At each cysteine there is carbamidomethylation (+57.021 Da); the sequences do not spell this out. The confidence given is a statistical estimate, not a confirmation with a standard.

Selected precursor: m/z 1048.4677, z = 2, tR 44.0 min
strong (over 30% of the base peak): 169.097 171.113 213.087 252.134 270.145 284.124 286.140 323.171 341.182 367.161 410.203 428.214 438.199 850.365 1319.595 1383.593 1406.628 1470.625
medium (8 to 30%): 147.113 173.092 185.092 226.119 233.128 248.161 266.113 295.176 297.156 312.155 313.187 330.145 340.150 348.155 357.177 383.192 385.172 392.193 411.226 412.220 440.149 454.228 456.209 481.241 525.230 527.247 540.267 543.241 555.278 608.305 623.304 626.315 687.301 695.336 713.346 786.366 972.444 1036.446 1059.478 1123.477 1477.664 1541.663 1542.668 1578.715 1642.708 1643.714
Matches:
* AVDPATASPYSWYM[+15.9949]EYTK	99%
Mods: oxidation on M14 | Theoretical neutral mass: 2094.9245 Da | Protein: Oligopeptide transport system permease protein B (oppA, B6EH49) | Location: 138-155 | Organism: Aliivibrio salmonicida | Observed mass: 2094.921 Da | Order taken from the database: A1-V2, P9-Y10
Marked peaks:
* 147.113 = y1
* 171.113 = b2
* 248.161 = y2
* 252.134 = internal PAT-H2O
* 270.145 = internal PAT
* 284.124 = internal DPA
* 286.140 = b3
* 312.155 = internal VDP
* 330.145 = internal SPY-H2O
* 341.182 = internal PATA
* 348.155 = internal SPY
* 357.177 = internal TASP
* 383.192 = b4
* 385.172 = internal DPAT
* 411.226 = y3
* 428.214 = internal PATAS
* 440.149 = internal YM[+15.9949]E
* 454.228 = b5
* 540.267 = y4
* 555.278 = b6
* 608.305 = b7-H2O
* 623.304 = y5-CH4SO
* 626.315 = b7
* 687.301 = y5
* 695.336 = b8-H2O
* 713.346 = b8
* 786.366 = y6-CH4SO
* 850.365 = y6
* 972.444 = y7-CH4SO
* 1036.446 = y7
* 1059.478 = y8-CH4SO
* 1123.477 = y8
* 1319.595 = y10-CH4SO
* 1383.593 = y10
* 1406.628 = y11-CH4SO
* 1470.625 = y11
* 1477.664 = y12-CH4SO
* 1541.663 = y12
* 1542.668 = y12 13C
* 1578.715 = y13-CH4SO
* 1642.708 = y13
* 1643.714 = y13 13C

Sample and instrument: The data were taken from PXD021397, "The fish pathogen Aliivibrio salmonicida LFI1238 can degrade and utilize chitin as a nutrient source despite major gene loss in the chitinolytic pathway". Species: Aliivibrio salmonicida LFI1238. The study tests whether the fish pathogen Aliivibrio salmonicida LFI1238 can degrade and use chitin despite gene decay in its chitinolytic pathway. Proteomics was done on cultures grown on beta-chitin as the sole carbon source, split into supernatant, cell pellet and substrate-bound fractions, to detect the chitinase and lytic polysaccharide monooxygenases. The sample: strain: LFI1238; medium: minimal medium with 1% beta-chitin as sole carbon source; time: mid-exponential phase. Digestion: trypsin. Measured on Q Exactive (HCD).